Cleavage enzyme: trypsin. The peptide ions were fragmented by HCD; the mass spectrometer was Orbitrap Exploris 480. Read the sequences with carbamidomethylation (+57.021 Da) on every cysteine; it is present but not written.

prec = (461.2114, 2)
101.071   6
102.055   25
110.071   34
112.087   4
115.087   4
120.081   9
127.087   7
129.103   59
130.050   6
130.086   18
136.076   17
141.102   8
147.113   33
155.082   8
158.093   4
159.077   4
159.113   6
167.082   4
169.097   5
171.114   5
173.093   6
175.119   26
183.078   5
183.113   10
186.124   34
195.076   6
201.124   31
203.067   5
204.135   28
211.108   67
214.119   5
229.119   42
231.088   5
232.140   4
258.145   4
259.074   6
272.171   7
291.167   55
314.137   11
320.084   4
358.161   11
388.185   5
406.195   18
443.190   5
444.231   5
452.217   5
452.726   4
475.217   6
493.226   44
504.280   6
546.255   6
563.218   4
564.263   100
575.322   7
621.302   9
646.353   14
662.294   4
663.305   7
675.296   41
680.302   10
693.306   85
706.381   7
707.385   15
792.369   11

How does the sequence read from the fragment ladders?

Taking the precursor at m/z 461.2114 with its charge of 2+, we get a neutral mass of 920.408 Da.

The y ladder begins at 19.018 (water plus a proton) and is read from the C-terminus:
y1 147.113: +128.095 = K
y2 204.135: +57.022 = G
y3 291.167: +87.032 = S
y4 406.195: +115.028 = D
y5 493.226: +87.031 = S
y6 564.263: +71.037 = A
y7 693.306: +129.043 = E
y8 792.369: +99.063 = V
Remainder from the last y ion to MH+: 129.05 = perhaps E

b ladder, read from the N-terminal end, beginning with a proton (1.007):
b1 130.050: +129.043 = perhaps E
b2 229.119: +99.069 = V
b3 358.161: +129.042 = E

That gives [129.043]VEASDSGK; these steps do not settle the rest.

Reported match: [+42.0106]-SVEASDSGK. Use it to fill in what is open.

- [+42.0106]-S: calculated 129.043, observed 129.043
Calculated mass 920.409 Da; observed 920.408 Da.

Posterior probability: 0.99
Fragment ions: 147.113: y1, 204.135: y2, 291.167: y3, 406.195: y4, 493.226: y5, 564.263: y6, 693.306: y7, 792.369: y8, 130.050: b1, 229.119: b2, 358.161: b3, 129.103: y1-H2O, 130.086: y1-NH3, 186.124: y2-H2O, 388.185: y4-H2O, 475.217: y5-H2O, 546.255: y6-H2O, 675.296: y7-H2O, 211.108: b2-H2O, 102.055: a1, 201.124: a2, 159.077: internal AS, 203.067: internal SD